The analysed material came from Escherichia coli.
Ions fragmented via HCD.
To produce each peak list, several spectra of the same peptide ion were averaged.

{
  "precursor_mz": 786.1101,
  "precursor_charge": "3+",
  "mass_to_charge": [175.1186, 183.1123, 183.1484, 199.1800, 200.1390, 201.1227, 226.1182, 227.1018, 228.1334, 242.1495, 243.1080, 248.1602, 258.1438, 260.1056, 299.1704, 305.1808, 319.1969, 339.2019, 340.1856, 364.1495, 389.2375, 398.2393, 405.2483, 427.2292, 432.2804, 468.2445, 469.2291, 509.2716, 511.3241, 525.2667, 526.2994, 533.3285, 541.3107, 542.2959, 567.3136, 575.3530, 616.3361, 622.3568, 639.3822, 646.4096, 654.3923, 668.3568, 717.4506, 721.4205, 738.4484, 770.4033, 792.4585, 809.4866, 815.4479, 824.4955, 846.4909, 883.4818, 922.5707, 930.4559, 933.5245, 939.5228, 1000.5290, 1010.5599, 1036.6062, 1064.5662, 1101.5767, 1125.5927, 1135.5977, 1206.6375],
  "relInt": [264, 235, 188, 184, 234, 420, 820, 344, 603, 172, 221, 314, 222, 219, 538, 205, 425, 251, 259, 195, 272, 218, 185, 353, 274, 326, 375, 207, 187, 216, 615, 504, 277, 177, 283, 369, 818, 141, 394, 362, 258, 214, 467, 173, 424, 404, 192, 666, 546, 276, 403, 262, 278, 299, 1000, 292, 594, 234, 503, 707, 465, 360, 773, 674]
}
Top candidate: LANQVIVALN(+0.98)IAAMSEALTLATK 0.99
Elemental formula: C104H182N26O33S | Calculated mass: 2355.3083 Da | Intensity explained: 47% | Backbone bonds with an ion: 18 of 22 | Residues the ladder does not order: L1-N3, N10-I11, T22-K23
Fragment ions: 248.1602 is y2, 319.1969 is y3, 432.2804 is y4, 533.3285 is y5, 646.4096 is y6, 717.4506 is y7, 846.4909 is y8, 933.5245 is y9, 1064.5662 is y10, 1135.5977 is y11, 1206.6375 is y12, 299.1704 is b3, 427.2292 is b4, 526.2994 is b5, 639.3822 is b6, 738.4484 is b7, 809.4866 is b8, 922.5707 is b9, 509.2716 is b5-NH3, 622.3568 is b6-NH3, 721.4205 is b7-NH3, 792.4585 is b8-NH3, 200.1390 is internal QV-CO, 228.1334 is internal QV, 243.1080 is internal NQ